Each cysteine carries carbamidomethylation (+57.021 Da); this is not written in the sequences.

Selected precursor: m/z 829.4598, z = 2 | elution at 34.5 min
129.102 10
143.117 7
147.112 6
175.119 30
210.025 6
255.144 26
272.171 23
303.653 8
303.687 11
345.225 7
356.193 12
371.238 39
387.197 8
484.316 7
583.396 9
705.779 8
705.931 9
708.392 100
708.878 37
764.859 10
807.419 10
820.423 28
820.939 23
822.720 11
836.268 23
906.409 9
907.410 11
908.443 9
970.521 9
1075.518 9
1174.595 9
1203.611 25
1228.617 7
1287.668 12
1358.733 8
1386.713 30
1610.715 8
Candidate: IEGGTFGRQEVIVPR
Conf.: uncertain
Other candidates: LEGGTFGRQEVIVPR (uncertain)
Neutral mass: 1656.905 Da
Fragment annotation (best match): 175.119 y1, 255.144 y2-NH3, 272.171 y2, 371.238 y3, 484.316 y4, 583.396 y5, 708.392 y13++, 820.939 prec-NH3++, 1075.518 b10, 1174.595 b11, 1287.668 b12, 1358.733 y12, 1386.713 b13

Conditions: The sample was taken from Burkholderia sp. H5.7(2011). Sample conditions: strain: SRS-46; genome: SAMN08567954; material: cells; treatment: uranyl nitrate; dose: 1000 µM uranium; time: 1 day; medium: 4 M medium with 0.04% yeast extract. Enzyme: trypsin. Acquired on Q Exactive.